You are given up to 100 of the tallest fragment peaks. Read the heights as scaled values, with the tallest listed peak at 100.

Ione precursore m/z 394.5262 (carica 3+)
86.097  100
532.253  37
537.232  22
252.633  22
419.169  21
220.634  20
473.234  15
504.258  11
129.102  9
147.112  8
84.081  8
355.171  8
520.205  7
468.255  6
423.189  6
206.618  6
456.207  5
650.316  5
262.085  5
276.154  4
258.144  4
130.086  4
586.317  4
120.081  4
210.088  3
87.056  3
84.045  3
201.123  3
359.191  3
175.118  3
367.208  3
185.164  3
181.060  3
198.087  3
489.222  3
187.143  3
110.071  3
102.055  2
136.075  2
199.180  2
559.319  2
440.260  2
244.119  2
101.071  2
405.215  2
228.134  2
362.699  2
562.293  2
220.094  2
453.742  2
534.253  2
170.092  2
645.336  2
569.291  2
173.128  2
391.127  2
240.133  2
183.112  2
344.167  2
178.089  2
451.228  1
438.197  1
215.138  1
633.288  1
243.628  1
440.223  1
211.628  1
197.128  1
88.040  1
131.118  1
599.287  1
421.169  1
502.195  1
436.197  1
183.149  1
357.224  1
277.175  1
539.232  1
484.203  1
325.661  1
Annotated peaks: immonium E-18 84.05 | immonium K-17 84.08 | immonium L/I 86.10 | immonium N 87.06 | immonium D 88.04 | immonium E 102.06 | y1-18 129.10 | y1-17 130.09 | y1 147.11 | b3^2 210.09 | int LN 228.13 | y2-18 258.14 | int NM[Oxidation] 262.09 | y2 276.15 | y5^2 325.66 | b3-64 355.17 | y3-64 359.19 | int NM[Oxidation]E 391.13 | b3 419.17 | y3 423.19 | b4-64 468.26 | y4-64 473.23 | a4 504.26 | y4-17 520.21 | b4 532.25 | y4 537.23 | y5-64 586.32 | y5-17 633.29 | b5 645.34 | y5 650.32
Interpretation: M[Oxidation]RDILNM[Oxidation]EK 99%
Modifications: oxidation on M1 and oxidation on M7
Monoisotopic mass: 1180.5580 Da
Precursor error: -1.1 ppm
Cleavages seen: 6 of 8
Taxon: Homo sapiens
Stretches of unproven order: M1-D3

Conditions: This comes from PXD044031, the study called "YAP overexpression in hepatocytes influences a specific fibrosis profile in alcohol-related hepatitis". Species of origin: Homo sapiens. Conditions of this sample: material: liver tissue; extract: insoluble fraction (RIPA pellet re-extraction). Digestion of the proteins employed trypsin. Mass spectrometer: Q Exactive Plus. Fragmentation method: HCD.